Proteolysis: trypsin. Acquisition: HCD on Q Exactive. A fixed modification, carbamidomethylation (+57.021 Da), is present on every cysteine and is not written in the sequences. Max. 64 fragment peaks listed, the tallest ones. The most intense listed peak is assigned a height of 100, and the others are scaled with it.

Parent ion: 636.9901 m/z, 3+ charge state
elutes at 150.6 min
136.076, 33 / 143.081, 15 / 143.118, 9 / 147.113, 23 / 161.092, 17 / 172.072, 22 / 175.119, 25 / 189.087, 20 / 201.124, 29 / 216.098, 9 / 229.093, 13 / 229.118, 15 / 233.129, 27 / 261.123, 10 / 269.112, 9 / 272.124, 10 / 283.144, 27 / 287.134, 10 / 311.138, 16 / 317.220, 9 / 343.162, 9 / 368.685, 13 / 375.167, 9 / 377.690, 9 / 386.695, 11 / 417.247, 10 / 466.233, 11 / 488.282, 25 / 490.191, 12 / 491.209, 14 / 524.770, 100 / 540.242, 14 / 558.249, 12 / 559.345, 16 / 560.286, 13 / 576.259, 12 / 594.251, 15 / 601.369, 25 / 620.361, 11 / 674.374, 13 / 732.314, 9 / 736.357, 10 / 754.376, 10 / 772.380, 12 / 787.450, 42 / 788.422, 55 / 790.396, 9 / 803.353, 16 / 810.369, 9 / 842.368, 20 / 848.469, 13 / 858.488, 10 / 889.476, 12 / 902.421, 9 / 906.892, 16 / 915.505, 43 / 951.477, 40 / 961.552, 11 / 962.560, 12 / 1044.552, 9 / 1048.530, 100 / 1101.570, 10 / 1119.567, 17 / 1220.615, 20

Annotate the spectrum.
* 147.11 = y1
* 317.22 = y3
* 559.35 = y5
* 674.37 = y6
* 788.42 = y7
* 951.48 = y8
* 1048.53 = y9
* 524.77 = y9++
* 1119.57 = y10
* 560.29 = y10++
* 1220.62 = y11
* 189.09 = b2
* 576.26 = b6
* 790.40 = b8
* 272.12 = b3-H2O
* 343.16 = b4-H2O
* 558.25 = b6-H2O
* 772.38 = b8-H2O
* 161.09 = a2
* 201.12 = int. DL-CO
* 216.10 = int. NT
* 229.12 = int. DL
* 233.13 = int. PY-CO
* 261.12 = int. PY
* 287.13 = int. TAN
* 375.17 = int. PYN
* 490.19 = int. PYND
* 136.08 = imm Y

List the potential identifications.
STTANTLTAPYNDLEAVK [near certain]

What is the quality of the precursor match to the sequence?
The theoretical value, m/z 636.9898, yields a relative error of +0.4 ppm.